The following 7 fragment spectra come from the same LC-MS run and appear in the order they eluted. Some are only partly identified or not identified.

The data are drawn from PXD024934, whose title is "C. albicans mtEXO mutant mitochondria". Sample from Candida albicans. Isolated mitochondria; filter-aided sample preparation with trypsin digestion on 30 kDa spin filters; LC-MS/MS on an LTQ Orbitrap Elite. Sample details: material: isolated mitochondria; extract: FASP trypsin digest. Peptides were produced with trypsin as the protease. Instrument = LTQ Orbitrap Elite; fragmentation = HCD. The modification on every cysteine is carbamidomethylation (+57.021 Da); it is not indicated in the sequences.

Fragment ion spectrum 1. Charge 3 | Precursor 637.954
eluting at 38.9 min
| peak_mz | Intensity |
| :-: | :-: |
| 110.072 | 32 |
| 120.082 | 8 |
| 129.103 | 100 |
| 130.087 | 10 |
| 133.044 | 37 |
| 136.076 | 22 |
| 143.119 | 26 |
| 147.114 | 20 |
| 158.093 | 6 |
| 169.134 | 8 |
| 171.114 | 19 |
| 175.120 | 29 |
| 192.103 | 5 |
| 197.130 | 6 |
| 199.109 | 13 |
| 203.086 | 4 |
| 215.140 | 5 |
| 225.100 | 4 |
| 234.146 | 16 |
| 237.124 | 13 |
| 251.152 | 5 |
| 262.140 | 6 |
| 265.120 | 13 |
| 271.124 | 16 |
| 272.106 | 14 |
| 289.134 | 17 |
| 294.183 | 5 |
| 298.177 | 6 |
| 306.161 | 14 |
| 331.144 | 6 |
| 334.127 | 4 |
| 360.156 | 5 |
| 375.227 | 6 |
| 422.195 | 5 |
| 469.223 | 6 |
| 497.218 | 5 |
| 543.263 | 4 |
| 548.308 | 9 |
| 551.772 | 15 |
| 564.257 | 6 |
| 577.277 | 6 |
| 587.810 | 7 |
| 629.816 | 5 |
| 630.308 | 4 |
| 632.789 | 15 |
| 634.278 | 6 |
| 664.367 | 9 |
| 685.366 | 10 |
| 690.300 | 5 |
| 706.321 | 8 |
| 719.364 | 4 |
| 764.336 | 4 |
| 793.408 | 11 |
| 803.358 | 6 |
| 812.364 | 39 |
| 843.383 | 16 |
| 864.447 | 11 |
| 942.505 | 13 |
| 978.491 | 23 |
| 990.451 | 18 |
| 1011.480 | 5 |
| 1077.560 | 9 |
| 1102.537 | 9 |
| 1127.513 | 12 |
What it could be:
- CKPFDHHFHECIER (prob. 98%)
Elemental formula: C83H118N26O23S2
Labelled peaks: y12^2+ 812.364, a1 133.044, Imm-H 110.072, y1 175.120, y7 990.451, b2 289.134, b2-H2O 271.124, y6 843.383, y9^2+ 632.789, b2-NH3 272.106, y8 1127.513, y5 706.321, Imm-F 120.082, int(PFDHH) 634.278, y8^2+ 564.257, y12-H2O^2+ 803.358, y4 577.277, y1-NH3 158.093, int(PFDH) 497.218, y6^2+ 422.195, int(PFD) 360.156, y10^2+ 690.300

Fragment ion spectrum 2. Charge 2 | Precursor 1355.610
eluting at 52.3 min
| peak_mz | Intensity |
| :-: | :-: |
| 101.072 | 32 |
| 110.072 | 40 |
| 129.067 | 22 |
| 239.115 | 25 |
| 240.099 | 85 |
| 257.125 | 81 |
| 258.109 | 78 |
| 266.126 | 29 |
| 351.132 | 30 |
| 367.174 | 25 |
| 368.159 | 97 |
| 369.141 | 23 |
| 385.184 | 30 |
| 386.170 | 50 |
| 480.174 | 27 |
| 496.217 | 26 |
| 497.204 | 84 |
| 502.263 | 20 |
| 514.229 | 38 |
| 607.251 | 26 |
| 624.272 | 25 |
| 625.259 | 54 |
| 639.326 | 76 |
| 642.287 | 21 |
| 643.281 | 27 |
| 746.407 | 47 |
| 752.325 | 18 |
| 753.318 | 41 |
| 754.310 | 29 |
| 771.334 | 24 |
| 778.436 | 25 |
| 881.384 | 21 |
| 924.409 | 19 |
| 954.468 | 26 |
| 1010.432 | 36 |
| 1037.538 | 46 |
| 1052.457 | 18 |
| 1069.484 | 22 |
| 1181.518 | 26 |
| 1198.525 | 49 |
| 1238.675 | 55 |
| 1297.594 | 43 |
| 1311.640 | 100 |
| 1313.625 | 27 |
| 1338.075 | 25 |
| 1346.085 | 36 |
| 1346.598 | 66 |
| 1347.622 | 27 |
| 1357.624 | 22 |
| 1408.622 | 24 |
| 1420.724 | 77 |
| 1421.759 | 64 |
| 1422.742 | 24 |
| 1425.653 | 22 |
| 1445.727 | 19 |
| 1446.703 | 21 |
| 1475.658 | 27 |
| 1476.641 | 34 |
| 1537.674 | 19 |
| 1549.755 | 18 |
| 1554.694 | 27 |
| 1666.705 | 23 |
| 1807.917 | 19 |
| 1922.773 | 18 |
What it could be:
- QQQEQQQEQEQVEDESVHQVQQ selected as M+1 (prob. 95%)
Elemental formula: C108H169N35O47
Labelled peaks: b3-NH3 368.159, b2-NH3 240.099, b4-NH3 497.204, b2 257.125, y2-NH3 258.109, y5 639.326, prec-NH3^2+ 1346.598, b5-NH3 625.259, int(QQE) 386.170, y10 1198.525, y11 1297.594, b6-NH3 753.318, Imm-H 110.072, b4 514.229, prec-H2O^2+ 1346.085, b8-NH3 1010.432, a1 101.072, b3 385.184, int(HQ) 266.126, y13 1554.694, y8 954.468, b4-H2O 496.217, y10-NH3 1181.518, b2-H2O 239.115, b5-H2O 624.272, b3-H2O 367.174, y12-NH3 1408.622, y12 1425.653, y1-H2O 129.067, y9 1069.484, b5 642.287, b7-NH3 881.384, y4 502.263, y13-NH3 1537.674, b6-H2O 752.325, y9-NH3 1052.457

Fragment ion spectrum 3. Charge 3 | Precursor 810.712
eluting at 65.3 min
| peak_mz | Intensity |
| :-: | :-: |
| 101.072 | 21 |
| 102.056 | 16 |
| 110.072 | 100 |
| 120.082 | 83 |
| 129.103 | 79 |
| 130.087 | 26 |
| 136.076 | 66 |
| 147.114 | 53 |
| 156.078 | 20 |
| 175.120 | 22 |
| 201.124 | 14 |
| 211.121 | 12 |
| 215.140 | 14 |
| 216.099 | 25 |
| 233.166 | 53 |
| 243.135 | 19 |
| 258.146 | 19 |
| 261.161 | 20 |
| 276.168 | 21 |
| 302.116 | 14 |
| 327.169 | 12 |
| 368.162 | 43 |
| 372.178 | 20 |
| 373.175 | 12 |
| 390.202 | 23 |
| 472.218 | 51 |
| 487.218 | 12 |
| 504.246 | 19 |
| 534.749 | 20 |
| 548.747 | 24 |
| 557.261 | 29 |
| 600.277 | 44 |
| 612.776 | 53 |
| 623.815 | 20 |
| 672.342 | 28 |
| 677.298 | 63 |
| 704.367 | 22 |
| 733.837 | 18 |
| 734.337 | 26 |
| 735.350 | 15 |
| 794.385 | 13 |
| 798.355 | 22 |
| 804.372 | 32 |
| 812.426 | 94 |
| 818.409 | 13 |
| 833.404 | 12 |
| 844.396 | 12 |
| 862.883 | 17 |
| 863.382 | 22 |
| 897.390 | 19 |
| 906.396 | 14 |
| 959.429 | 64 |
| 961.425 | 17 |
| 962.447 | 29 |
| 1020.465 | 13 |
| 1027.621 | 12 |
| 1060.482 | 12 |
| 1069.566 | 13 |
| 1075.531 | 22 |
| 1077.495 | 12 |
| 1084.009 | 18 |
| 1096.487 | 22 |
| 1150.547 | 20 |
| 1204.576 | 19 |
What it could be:
- AREDQPFDHQEIEESLNNEK selected as M+2 (prob. 99%)
Elemental formula: C101H154N30O40
Labelled peaks: Imm-H 110.072, Imm-F 120.082, y1-H2O 129.103, b8 959.429, b11^2+ 677.298, y1 147.114, b10^2+ 612.776, b4 472.218, b5 600.277, prec-NH3^3+ 804.372, y8 962.447, b12^2+ 13C 734.337, y1-NH3 130.087, b9^2+ 548.747, y3 390.202, y6 704.367, b9 1096.487, y9 1075.531, b14^2+ 13C 863.382, b13^2+ 798.355, Imm-Q 101.072, int(EIE) 372.178, y4 504.246, int(EI) 243.135, y10 1204.576, b15-H2O^2+ 897.390, y2-H2O 258.146, b12^2+ 733.837, b14^2+ 862.883, Imm-E 102.056, y12^2+ 735.350, b15^2+ 906.396, int(EI-CO) 215.140, int(SL) 201.124, y3-NH3 373.175, y7 833.404, b7 844.396, b2-NH3 211.121, y4-NH3 487.218

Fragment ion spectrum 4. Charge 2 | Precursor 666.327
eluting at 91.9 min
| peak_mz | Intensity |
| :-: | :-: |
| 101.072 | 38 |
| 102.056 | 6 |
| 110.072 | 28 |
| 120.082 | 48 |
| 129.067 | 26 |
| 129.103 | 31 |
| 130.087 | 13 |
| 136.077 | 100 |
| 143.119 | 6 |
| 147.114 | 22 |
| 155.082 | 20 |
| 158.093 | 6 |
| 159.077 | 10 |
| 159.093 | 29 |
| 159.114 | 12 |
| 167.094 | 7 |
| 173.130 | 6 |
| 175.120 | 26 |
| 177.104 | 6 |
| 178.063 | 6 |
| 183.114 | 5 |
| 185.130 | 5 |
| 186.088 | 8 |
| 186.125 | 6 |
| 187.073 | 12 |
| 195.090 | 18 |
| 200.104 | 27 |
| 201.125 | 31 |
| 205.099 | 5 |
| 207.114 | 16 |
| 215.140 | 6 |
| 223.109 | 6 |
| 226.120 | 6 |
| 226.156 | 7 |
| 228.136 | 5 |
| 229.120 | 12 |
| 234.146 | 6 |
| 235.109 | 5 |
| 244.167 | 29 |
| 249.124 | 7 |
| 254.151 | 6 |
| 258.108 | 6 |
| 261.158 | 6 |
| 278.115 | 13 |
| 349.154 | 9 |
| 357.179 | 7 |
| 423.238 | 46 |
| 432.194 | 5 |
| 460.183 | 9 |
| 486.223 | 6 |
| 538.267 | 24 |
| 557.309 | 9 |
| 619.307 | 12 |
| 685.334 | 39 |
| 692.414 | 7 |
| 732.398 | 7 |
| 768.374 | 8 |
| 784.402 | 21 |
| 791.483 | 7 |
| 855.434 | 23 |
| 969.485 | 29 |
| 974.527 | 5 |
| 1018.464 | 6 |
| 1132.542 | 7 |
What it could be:
- GAAYNAVFN(deam)TFR (prob. 99%)
Elemental formula: C61H86N16O18
Labelled peaks: Imm-Y 136.077, Imm-F 120.082, y3 423.238, y5 685.334, a2 101.072, y8 969.485, b3 200.104, y1 175.120, b2 129.067, y4 538.267, y7 855.434, y6 784.402, int(AY-CO) 207.114, int(YN) 278.115, b5-NH3 460.183, int(AYN) 349.154, int(NA) 186.088, y9 1132.542, int(TF) 249.124, y1-NH3 158.093, int(AY) 235.109

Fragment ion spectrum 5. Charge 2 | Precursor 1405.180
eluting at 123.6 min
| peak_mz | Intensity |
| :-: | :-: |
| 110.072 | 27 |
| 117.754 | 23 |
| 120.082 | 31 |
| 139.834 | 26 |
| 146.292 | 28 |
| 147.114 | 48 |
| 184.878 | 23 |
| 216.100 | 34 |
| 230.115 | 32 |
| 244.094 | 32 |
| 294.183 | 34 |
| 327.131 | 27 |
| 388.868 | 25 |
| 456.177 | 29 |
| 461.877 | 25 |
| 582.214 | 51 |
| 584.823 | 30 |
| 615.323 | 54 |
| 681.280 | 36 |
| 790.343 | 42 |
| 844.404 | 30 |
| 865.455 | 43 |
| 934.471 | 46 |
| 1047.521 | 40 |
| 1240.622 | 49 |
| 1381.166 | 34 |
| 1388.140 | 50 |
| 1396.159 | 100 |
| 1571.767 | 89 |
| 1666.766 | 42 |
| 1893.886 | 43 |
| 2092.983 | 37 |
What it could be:
- QDTQSGVSLNLNNEN(deam)DLTHLTGYFK (prob. 30%)
- QDTQSGVSLNLNN(deam)ENDLTHLTGYFK (prob. 30%)
- QDTQSGVSLNLN(deam)NENDLTHLTGYFK (prob. 20%)
- something unlisted (prob. 20%)
The fragments leave the site open.
Labelled peaks for the leading candidate: prec-H2O^2+ 1396.159, y5 615.323, y1 147.114, y7 865.455, y16 1893.886, y14 1666.766, y18^2+ 1047.521, y2 294.183, a2 216.100, int(TQ) 230.115, b2 244.094, Imm-F 120.082, b4-NH3 456.177, b3-H2O 327.131, Imm-H 110.072

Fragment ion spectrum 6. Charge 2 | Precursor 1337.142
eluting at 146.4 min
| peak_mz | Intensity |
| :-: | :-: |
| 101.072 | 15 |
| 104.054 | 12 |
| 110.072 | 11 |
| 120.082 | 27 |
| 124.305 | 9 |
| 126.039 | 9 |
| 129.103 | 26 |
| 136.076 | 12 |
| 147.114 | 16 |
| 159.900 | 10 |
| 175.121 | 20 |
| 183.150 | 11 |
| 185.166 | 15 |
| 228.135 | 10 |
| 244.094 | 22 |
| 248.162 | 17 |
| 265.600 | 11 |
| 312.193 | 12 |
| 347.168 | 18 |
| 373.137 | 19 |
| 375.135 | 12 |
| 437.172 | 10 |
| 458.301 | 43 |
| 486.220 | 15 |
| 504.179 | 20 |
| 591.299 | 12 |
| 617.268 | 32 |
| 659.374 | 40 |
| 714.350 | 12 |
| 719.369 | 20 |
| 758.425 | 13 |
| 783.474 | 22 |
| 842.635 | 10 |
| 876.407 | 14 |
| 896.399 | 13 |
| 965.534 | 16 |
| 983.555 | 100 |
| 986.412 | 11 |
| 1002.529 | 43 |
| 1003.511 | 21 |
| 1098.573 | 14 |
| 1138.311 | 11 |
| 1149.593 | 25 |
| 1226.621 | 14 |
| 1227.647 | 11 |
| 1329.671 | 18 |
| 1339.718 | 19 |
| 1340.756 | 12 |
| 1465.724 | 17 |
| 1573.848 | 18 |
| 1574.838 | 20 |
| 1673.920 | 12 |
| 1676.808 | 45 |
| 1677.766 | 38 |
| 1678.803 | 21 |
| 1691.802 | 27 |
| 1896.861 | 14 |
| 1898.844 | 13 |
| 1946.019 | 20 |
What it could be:
- IVQNSSFGYPDEWFPSVSATIGDR selected as M+1 (prob. 85%)
- something unlisted (prob. 15%)
Elemental formula: C121H174N30O39
Labelled peaks: y15 1676.808, y10 1002.529, Imm-F 120.082, y11 1149.593, y7 719.369, y1 175.121, y3 347.168, Imm-Q 101.072, a2 185.166, y17 1896.861, Imm-Y 136.076

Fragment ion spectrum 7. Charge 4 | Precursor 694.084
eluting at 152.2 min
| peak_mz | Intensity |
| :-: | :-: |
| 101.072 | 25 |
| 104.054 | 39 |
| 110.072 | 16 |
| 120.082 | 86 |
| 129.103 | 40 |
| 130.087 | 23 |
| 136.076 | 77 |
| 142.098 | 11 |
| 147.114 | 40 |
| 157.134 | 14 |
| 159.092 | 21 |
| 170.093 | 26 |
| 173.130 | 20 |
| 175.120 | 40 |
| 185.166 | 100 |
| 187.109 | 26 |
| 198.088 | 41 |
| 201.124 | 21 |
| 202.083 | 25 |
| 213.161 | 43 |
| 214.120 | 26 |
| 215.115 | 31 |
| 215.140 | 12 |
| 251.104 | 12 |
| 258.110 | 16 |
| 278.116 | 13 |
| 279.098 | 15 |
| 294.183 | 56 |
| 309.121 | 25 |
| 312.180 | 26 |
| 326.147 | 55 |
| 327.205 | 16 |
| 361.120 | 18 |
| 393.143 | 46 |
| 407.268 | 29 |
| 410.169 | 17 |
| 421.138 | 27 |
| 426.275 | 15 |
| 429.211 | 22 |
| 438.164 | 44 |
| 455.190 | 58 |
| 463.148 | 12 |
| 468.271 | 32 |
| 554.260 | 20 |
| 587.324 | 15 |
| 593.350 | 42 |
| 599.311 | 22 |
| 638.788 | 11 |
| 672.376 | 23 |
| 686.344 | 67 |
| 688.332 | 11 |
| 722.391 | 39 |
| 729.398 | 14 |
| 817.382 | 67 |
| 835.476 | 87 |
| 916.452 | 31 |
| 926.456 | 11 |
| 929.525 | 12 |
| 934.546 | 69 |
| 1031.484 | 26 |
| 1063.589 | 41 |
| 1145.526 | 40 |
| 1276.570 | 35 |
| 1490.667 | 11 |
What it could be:
- LVGGVFSSVASNYDVMNDVMSMGVHR selected as M+2 (prob. 98%)
Elemental formula: C118H187N33O38S3
Labelled peaks: a2 185.166, Imm-F 120.082, Imm-Y 136.076, y7 817.382, y6 686.344, int(NYD) 393.143, b2 213.161, y1 175.120, y10 1145.526, Imm-M 104.054, y11 1276.570, y4 468.271, y8 916.452, int(VGG) 214.120, y9 1031.484, y2 312.180, y5 599.311, int(MND) 361.120, b4 327.205, Imm-H 110.072, b5 426.275, b8-H2O 729.398, y13 1490.667, y11^2+ 638.788